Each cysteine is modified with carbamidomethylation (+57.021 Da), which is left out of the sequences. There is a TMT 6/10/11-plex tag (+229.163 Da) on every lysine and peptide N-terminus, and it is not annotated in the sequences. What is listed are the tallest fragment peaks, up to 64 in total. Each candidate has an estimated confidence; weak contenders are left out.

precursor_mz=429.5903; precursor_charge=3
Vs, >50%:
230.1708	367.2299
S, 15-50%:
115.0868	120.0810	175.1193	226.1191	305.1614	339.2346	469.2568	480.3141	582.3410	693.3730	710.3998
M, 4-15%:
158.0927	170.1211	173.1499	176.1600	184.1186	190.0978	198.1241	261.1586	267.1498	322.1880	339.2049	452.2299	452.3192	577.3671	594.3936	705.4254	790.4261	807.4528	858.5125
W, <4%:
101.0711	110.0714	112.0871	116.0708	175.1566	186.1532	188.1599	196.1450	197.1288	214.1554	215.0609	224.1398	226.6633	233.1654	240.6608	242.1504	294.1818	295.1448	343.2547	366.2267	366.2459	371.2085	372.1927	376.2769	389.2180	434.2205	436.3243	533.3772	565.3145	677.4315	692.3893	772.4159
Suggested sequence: HLPQIFFR
Confidence: 0.99
Other candidates: nothing close
Modifications: only the fixed ones
Formula: C60[13C]4H96N15[15N]O12
Calculated mass: 1285.7498 Da
Bond coverage: 7 of 7
From protein: Ral GTPase-activating protein subunit beta (RALGAPB, Q86X10)
Species: Homo sapiens
Measured neutral mass: 1285.749 Da
Residues the ladder does not order: none
Assignments: 175.1193 -> y1, 322.1880 -> y2, 469.2568 -> y3, 582.3410 -> y4, 710.3998 -> y5, 807.4528 -> y6, 367.2299 -> b1, 184.1186 -> b1^2+, 480.3141 -> b2, 240.6608 -> b2^2+, 577.3671 -> b3, 705.4254 -> b4, 158.0927 -> y1-NH3, 305.1614 -> y2-NH3, 452.2299 -> y3-NH3, 565.3145 -> y4-NH3, 693.3730 -> y5-NH3, 790.4261 -> y6-NH3, 339.2346 -> a1, 452.3192 -> a2, 677.4315 -> a4, 198.1241 -> internal PQ-CO, 214.1554 -> internal QI-CO, 226.1191 -> internal PQ, 233.1654 -> internal IF-CO, 242.1504 -> internal QI, 261.1586 -> internal IF, 267.1498 -> internal FF-CO, 295.1448 -> internal FF, 339.2049 -> internal LPQ, 389.2180 -> internal QIF, 101.0711 -> imm(Q), 110.0714 -> imm(H), 112.0871 -> imm(R-NH3), 120.0810 -> imm(F), 230.1708 -> tag ion

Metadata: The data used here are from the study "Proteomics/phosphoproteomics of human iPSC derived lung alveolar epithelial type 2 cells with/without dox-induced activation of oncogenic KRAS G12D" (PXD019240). Species: Homo sapiens. The proteins underwent trypsin digestion. The mass spectrometer used for acquisition was Q Exactive HF-X. Fragment peaks have been charge-reduced to 1+ wherever their charge could be determined.